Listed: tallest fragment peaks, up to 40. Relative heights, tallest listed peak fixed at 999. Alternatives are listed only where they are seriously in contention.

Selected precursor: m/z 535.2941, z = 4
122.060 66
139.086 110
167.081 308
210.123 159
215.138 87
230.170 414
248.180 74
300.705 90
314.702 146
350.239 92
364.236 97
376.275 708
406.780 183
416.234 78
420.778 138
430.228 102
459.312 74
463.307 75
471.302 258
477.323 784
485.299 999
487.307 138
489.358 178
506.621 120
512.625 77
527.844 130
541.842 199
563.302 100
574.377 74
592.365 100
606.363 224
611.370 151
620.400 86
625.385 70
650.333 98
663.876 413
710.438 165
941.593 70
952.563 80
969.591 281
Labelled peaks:
376.275 → y1+ +K[TMT6plex]
477.323 → y2+ +T
574.377 → y3+ +P
314.702 → b3++ +[TMT6plex]-LRE
364.236 → b4++ +V
420.778 → b5++ +I
969.591 → b6+ +E
485.299 → b6++
541.842 → b7++ +I
606.363 → b8++ +E
663.876 → b9++ +D
459.312 → y2-H2O+
611.370 → b3-NH3+
710.438 → b4-NH3+
952.563 → b6-NH3+
941.593 → a6+
230.170 → cleaved tag
Candidate peptides:
  [TMT6plex]-LREVIEIEDAS[Phospho]PTK[TMT6plex] - 99%
PTMs: a TMT 6/10/11-plex tag on the N-terminus, phosphorylation on S11 and a TMT 6/10/11-plex tag on K14
Elemental formula: C85[13C]8H159N20[15N]2O32P
Precursor mass error: +1.7 ppm
Matched intensity: 64%
Protein match: Transcriptional regulator ATRX (ATRX, P46100)
Species: Homo sapiens
Measured neutral mass: 2137.147 Da
Residues the ladder does not order: L1-E3, A10-S11

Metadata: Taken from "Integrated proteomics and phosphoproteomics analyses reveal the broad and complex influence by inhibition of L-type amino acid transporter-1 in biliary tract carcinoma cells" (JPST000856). The sample under study is from Homo sapiens. The sample: strain: HuCCT1; material: biliary tract cancer cells; extract: IMAC phosphopeptide enrichment. Proteins were subjected to digestion with trypsin. The measurements were made on Q Exactive.